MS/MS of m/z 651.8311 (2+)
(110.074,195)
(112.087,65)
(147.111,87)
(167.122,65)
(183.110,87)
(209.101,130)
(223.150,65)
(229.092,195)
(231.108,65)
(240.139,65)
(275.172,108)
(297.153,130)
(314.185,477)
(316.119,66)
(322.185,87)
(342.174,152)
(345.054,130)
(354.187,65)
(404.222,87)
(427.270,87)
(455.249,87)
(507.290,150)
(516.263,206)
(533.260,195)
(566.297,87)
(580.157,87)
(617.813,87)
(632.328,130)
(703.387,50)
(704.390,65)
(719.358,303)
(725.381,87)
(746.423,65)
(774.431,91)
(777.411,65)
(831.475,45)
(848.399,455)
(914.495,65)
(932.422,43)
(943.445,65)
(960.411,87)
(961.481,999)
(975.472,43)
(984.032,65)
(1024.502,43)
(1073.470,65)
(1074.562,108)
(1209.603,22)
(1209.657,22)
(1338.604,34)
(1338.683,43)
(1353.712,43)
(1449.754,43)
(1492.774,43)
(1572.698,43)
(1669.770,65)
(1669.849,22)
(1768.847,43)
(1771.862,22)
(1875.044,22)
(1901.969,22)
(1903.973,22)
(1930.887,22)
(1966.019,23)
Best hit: GGGGILESVQ(+0.98)EGAK
P(correct): 99%
Formula: C54H91N15O22; Theoretical neutral mass: 1301.6463 Da; Mass error: +1.0 ppm; Share of listed intensity explained: 43%; Bonds covered: 10 of 13; Precursor neutral mass: 1301.648 Da; Residues whose order the peaks leave open: G12-A13
Peak annotations: 147.111 y1, 229.092 b4, 275.172 y3, 342.174 b5, 404.222 y4, 533.260 y5, 566.297 y11²⁺, 632.328 y6, 719.358 y7, 848.399 y8, 961.481 y9, 1074.562 y10

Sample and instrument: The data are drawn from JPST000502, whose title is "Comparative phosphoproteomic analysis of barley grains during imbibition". Conditions of this sample: organism: Hordeum vulgare; strain: Golden Promise; material: embryo; extract: phosphopeptide enrichment (HAMMOC, titania). The protease used was trypsin. Acquisition was done on TripleTOF 5600.